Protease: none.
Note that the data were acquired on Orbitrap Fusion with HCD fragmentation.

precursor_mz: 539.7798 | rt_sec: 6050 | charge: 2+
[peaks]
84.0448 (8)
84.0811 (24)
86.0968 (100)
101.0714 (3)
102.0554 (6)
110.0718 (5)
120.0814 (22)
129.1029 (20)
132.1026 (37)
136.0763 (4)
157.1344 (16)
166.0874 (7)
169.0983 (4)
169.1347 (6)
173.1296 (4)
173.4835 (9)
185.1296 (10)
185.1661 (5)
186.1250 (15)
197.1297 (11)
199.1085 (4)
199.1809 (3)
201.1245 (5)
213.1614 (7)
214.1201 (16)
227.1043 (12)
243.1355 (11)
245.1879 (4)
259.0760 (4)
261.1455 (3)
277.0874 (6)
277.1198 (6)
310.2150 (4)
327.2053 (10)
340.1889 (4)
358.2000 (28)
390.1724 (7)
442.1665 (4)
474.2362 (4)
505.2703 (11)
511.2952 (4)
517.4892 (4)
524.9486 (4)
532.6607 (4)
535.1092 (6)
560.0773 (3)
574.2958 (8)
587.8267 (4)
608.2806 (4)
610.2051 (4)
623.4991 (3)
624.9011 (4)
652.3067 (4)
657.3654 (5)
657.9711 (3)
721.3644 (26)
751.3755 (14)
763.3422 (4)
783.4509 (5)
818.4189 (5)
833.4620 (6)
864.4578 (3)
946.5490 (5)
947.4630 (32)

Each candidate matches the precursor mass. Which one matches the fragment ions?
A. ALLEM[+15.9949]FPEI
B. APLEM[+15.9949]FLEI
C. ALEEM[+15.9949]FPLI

Option A. Matched b and y ions stand at 10 for A, 5 for B and 4 for C.

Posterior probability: 0.99
Fragment matches: 132.1026: y1; 261.1455: y2; 358.2000: y3; 505.2703: y4; 652.3067: y5; 185.1296: b2; 574.2958: b5; 721.3644: b6; 818.4189: b7; 947.4630: b8; 243.1355: y2-H2O; 340.1889: y3-H2O; 763.3422: y6-H2O; 657.3654: b6-CH4SO; 157.1344: a2; 199.1085: internal-PE-CO; 227.1043: internal-PE; 259.0760: internal-EM[+15.9949]-H2O; 277.0874: internal-EM[+15.9949]; 390.1724: internal-LEM[+15.9949]; 84.0448: imm. E-H2O; 86.0968: imm. L/I; 102.0554: imm. E; 120.0814: imm. F